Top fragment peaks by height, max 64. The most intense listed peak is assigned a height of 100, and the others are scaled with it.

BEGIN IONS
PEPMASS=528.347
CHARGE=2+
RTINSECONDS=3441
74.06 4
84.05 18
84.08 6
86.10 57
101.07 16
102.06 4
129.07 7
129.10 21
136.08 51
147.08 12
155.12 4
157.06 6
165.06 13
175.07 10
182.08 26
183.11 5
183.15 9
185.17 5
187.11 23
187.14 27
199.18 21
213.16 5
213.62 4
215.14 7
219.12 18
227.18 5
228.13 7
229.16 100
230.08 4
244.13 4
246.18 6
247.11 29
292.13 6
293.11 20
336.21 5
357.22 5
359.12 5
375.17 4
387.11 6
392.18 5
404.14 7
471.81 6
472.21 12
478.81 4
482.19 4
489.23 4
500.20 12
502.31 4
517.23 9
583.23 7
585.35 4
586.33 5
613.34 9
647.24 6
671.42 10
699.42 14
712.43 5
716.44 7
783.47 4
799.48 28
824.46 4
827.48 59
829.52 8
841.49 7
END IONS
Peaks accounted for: 84.05 imm(Q-NH3) | 84.08 imm(K-NH3) | 86.10 imm(L/I) | 101.07 imm(Q) | 199.18 a2+ | 227.18 b2+ | 229.16 y2-NH3+ | 246.18 y2+ | 357.22 y3-NH3+ | 471.81 y8++ | 829.52 y7+
Ranked matches:
- ILDKIVQKV | strong, 85%
Modified residues: none; Cleavages seen: 3 of 8; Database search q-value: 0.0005; Source protein: F-box only protein 25 (FBXO25, Q8TCJ0); Protein's organism: Homo sapiens

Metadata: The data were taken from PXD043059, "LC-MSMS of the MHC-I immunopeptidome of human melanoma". Sample source (organism): Homo sapiens. Conditions of this sample: extract: MHC class I immunoprecipitated peptides. Prep note: protease digestion skipped. The instrument was orbitrap.